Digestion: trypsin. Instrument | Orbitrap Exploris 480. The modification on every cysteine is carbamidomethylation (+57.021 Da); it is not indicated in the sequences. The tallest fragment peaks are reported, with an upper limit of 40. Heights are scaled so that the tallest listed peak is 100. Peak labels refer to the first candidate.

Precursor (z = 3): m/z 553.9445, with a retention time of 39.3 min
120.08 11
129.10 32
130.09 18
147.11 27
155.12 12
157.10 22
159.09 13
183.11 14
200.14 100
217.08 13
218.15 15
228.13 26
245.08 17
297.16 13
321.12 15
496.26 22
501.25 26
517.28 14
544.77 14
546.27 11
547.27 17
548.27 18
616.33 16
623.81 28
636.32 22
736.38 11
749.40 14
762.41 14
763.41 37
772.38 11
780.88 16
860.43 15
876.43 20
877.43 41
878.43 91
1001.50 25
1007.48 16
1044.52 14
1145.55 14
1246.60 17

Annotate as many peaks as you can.
120.08 -> F immonium | 129.10 -> a2 | 130.09 -> y1-NH3 | 147.11 -> y1 | 157.10 -> b2 | 159.09 -> W immonium | 200.14 -> y2-H2O | 218.15 -> y2 | 297.16 -> b4-H2O | 548.27 -> prec-NH3+++ | 616.33 -> b7 | 623.81 -> y11++ | 736.38 -> y6 | 772.38 -> y15-NH3++ | 780.88 -> y15++ | 1044.52 -> y9 | 1145.55 -> y10 | 1246.60 -> y11

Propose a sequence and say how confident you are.
VGGTVTTGNHFNAWAK (0.99)

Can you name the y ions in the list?
y1, y2, y6, y9, y10, y11 and y15.

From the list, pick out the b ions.
b2 and b7.

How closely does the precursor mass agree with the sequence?
Calculated m/z: 553.9461; error: -2.9 ppm.